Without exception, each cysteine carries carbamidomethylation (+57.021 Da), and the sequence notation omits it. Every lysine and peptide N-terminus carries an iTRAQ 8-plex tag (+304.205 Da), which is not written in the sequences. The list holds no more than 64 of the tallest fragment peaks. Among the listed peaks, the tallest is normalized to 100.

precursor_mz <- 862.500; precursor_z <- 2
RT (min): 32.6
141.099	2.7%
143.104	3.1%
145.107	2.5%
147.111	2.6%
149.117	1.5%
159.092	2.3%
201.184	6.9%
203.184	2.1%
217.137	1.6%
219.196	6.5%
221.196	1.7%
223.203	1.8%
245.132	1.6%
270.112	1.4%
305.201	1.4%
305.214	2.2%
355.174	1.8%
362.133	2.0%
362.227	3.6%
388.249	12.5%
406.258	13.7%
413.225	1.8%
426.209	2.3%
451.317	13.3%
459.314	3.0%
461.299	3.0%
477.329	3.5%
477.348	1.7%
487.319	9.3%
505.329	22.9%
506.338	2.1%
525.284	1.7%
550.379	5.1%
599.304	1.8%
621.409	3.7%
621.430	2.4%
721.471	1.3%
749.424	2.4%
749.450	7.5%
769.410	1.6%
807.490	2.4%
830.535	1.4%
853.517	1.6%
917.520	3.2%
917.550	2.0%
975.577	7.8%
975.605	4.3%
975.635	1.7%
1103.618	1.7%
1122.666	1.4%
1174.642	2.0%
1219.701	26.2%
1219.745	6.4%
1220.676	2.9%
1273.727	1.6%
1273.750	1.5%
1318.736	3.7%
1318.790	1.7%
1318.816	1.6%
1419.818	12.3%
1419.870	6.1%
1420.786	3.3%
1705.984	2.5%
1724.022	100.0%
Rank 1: TVPFPAWAVK (prob. 99%)
Backbone bonds with an ion: 8 of 9
Neutral mass: 1722.985 Da
Fragment matches:
141.099	2.7% (?)
143.104	3.1% (?)
145.107	2.5% (?)
147.111	2.6% (?)
149.117	1.5% (?)
159.092	2.3% (W immonium)
201.184	6.9% (?)
203.184	2.1% (?)
217.137	1.6% (?)
219.196	6.5% (?)
221.196	1.7% (?)
223.203	1.8% (?)
245.132	1.6% (?)
270.112	1.4% (?)
305.201	1.4% (?)
305.214	2.2% (cleaved tag)
355.174	1.8% (internal-PAW)
362.133	2.0% (?)
362.227	3.6% (?)
388.249	12.5% (?)
406.258	13.7% (b1+)
413.225	1.8% (internal-PFPA)
426.209	2.3% (internal-PAWA)
451.317	13.3% (y1+)
459.314	3.0% (?)
461.299	3.0% (?)
477.329	3.5% (a2+)
477.348	1.7% (?)
487.319	9.3% (b2-H2O+)
505.329	22.9% (b2+)
506.338	2.1% (b2+ 13C)
525.284	1.7% (internal-PAWAV)
550.379	5.1% (y2+)
599.304	1.8% (internal-PFPAW)
621.409	3.7% (?)
621.430	2.4% (y3+)
721.471	1.3% (?)
749.424	2.4% (?)
749.450	7.5% (b4+)
769.410	1.6% (?)
807.490	2.4% (y4+)
830.535	1.4% (?)
853.517	1.6% (precursor-H2O++)
917.520	3.2% (?)
917.550	2.0% (b6+)
975.577	7.8% (?)
975.605	4.3% (y6+)
975.635	1.7% (?)
1103.618	1.7% (b7+)
1122.666	1.4% (y7+)
1174.642	2.0% (b8+)
1219.701	26.2% (y8+)
1219.745	6.4% (?)
1220.676	2.9% (?)
1273.727	1.6% (b9+)
1273.750	1.5% (?)
1318.736	3.7% (?)
1318.790	1.7% (y9+)
1318.816	1.6% (?)
1419.818	12.3% (?)
1419.870	6.1% (?)
1420.786	3.3% (?)
1705.984	2.5% (?)
1724.022	100.0% (precursor+)

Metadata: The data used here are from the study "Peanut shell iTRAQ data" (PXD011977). Material from Arachis hypogaea was analysed. Conditions of this sample: run type: fraction series; material: shell; extract: high-pH reversed-phase peptide fraction; itraq channels: mixed treatment conditions. Protease: trypsin. Acquired on TripleTOF 5600.